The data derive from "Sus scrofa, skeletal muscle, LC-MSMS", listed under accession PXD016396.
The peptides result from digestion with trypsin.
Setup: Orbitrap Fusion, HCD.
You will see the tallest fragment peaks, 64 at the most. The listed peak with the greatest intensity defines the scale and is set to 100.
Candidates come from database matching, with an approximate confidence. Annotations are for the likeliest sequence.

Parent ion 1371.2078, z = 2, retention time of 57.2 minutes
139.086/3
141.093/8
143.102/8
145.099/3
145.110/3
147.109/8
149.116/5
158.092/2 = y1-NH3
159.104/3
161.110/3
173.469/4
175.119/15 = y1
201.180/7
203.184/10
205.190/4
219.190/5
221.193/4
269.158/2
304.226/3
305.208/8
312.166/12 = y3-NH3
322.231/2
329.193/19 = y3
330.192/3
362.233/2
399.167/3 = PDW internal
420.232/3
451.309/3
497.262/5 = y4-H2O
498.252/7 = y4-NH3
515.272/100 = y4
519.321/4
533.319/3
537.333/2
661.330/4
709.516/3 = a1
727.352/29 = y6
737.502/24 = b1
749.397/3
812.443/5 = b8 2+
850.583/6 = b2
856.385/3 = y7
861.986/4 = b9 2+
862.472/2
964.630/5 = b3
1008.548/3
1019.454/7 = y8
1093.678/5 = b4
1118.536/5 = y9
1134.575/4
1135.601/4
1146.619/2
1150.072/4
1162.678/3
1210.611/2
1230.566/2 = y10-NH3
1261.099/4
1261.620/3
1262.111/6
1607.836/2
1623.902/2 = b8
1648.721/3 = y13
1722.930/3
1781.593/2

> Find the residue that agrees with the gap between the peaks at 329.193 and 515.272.
It works out to 186.079, which fits tryptophan (W) (residue mass 186.079).

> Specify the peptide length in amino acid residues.
17 residues in total.

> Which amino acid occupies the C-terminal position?
R, arginine.

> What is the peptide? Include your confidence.
[iTRAQ8plex]-K[iTRAQ8plex]LNEC[Carbamidomethyl]LQEVYEPDWPGR (confidence 0.99)